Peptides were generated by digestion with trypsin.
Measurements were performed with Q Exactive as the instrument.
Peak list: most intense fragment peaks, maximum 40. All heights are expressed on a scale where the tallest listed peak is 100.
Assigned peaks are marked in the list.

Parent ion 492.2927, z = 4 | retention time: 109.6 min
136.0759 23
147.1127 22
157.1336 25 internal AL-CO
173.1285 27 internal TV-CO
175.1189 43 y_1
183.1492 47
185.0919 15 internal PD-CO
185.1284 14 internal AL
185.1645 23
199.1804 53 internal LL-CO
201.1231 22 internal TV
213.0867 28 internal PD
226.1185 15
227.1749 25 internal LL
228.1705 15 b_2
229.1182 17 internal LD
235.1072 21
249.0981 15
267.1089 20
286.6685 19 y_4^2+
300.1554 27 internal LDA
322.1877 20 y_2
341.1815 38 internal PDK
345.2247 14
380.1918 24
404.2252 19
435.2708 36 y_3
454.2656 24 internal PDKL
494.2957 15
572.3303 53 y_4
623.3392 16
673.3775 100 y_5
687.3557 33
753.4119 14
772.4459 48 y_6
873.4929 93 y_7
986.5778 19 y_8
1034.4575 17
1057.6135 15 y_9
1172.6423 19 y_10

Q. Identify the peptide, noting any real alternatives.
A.
1. KVPDKLLDALTVTHLFR | 99%

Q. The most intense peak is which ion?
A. The peak at m/z 673.3775 is assigned to y_5, which represents the last 5 residues (THLFR), charge 1+.

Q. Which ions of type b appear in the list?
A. b2.

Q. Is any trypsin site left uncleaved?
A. Total missed: 2 (after K1 and K5).